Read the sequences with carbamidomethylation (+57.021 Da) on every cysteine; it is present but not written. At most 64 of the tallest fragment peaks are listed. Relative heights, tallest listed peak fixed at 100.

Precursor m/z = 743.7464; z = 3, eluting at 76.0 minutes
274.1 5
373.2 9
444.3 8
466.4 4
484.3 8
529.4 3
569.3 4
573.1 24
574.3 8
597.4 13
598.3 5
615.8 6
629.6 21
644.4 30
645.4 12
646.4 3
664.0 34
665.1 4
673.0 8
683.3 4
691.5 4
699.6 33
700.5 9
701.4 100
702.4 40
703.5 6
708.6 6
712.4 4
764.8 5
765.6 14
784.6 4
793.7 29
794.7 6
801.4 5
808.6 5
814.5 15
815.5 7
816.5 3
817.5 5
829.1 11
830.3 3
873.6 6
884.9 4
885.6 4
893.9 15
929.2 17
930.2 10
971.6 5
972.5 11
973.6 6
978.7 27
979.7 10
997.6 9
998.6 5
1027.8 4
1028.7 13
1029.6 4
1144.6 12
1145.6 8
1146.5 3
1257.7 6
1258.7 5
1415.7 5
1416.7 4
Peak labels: y2 = 274.1 | y3 = 373.2 | y4 = 444.3 | b5 = 484.3 | b11++ or y5 = 573.1 | b6 = 597.4 | b6 iso1 = 598.3 | b12++ = 629.6 | y6 = 644.4 | y6 iso1 = 645.4 | b13-H2O++ = 664.0 | b13++ = 673.0 | b14-H2O++ = 699.6 | y7 = 701.4 | y7 iso1 = 702.4 | b14++ = 708.6 | b16-H2O++ = 784.6 | b16++ = 793.7 | y8 = 814.5 | y8 iso1 = 815.5 | b17++ = 829.1 | y17++ = 873.6 | y9 = 885.6 | b18++ = 893.9 | b19++ = 929.2 | y10 = 972.5 | y10 iso1 = 973.6 | b20++ = 978.7 | b10 = 997.6 | b10 iso1 = 998.6 | b11 = 1144.6 | b11 iso1 = 1145.6 | b12 = 1257.7 | b12 iso1 = 1258.7 | b14 = 1415.7 | b14 iso1 = 1416.7
Peptide matches:
  EGLALINGTQFISALGAEAVVR (very high)
Mods: none
Formula: C99H165N27O31
Monoisotopic mass: 2228.2165 Da
Intensity explained: 78%
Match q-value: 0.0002
Protein: Histidine ammonia-lyase (TCDM_05967, V5BD20)
Protein positions: 94-115
Observed mass: 2228.217 Da
Residues the ladder does not order: E1-L5, N7-Q10, V21-R22

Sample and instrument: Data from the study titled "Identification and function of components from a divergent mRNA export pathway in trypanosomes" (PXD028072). Origin (species): Trypanosoma cruzi Dm28c. Sample details: strain: Dm28c; genotype: wild type. Proteolytic enzyme: trypsin. Note that the instrument was LTQ Orbitrap XL ETD. The fragment scans are low resolution (about ±0.5 m/z).